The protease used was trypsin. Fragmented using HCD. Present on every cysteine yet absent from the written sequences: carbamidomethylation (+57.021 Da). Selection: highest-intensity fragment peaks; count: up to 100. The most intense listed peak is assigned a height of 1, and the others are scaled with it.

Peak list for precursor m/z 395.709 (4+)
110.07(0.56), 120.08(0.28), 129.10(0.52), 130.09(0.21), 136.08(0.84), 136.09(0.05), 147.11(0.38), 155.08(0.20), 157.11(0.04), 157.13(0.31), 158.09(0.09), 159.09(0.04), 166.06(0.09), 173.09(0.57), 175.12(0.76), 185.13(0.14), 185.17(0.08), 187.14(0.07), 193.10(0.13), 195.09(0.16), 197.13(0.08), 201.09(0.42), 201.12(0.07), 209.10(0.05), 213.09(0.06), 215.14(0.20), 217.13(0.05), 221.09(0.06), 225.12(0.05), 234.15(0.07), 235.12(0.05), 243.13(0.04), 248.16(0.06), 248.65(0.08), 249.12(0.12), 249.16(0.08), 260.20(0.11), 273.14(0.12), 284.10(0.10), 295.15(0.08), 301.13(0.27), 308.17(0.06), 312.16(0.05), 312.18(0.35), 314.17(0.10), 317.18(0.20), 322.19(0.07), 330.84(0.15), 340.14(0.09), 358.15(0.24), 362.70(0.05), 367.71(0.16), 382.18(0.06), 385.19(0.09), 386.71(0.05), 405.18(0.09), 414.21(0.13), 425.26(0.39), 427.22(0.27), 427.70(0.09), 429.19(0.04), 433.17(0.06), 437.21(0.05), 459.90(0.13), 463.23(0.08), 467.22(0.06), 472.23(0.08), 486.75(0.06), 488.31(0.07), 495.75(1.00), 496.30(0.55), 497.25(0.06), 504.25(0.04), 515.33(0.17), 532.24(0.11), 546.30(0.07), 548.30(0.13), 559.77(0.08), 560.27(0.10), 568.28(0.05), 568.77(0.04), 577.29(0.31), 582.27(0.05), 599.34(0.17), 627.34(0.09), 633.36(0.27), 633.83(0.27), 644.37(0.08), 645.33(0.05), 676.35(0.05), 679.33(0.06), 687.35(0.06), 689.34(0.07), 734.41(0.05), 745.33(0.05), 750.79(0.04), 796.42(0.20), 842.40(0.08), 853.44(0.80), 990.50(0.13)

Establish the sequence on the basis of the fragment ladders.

The precursor sits at m/z 395.709 with charge 4+, so the neutral mass is 1578.807 Da.

y series | from C-terminus | start H2O + H+ (19.018):
y1 175.12: +156.10 = R
y2 312.18: +137.06 = H
y3 425.26: +113.08 = L/I
y4 496.30: +71.04 = A
y5 633.36: +137.06 = H
y6 796.42: +163.06 = Y
y7 853.44: +57.02 = G
y8 990.50: +137.06 = H
Mass difference, last y ion to MH+: 589.31 = an unassigned stretch

b series (read from the N-terminus; start 1.007, a proton):
b2 185.13: +184.12 = a gap that could be A + L/I
b3 314.17: +129.04 = E

Between the cleavages of b 314.17 and y 990.50, by the precursor mass: 276.15 = a gap that could be L/I + Y

From these steps alone: [gap 184.12]E[gap 276.15]HGYHALHR. Any L could be I.

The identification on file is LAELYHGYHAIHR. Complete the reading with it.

LA accounts for the 184.12 gap (calc. 184.121).
LY accounts for the 276.15 gap (calc. 276.147).
Its calculated mass is 1578.806 Da, and the precursor gives 1578.807.

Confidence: 0.99
Annotation:
110.07 immonium H
136.08 immonium Y
157.11 y1-H2O
157.13 a2
158.09 y1-NH3
173.09 int AE-CO
175.12 y1
185.13 b2
193.10 int GY-CO
195.09 int HG
201.09 int AE
209.10 int HA
215.14 int EL-CO
221.09 int GY
225.12 int EL-H2O
243.13 int EL
248.65 y4++
273.14 int YH-CO
295.15 y2-NH3
301.13 int YH
312.18 y2
314.17 b3
317.18 y5++
322.19 int HAI
330.84 y8+++
358.15 int YHG
385.19 y9+++
414.21 int LYH
425.26 y3
427.22 y7++
429.19 int GYHA
495.75 y8++
496.30 y4
568.77 y9-NH3++
577.29 y9++
633.36 y5
633.83 y10++
689.34 y11-H2O++
796.42 y6
853.44 y7
990.50 y8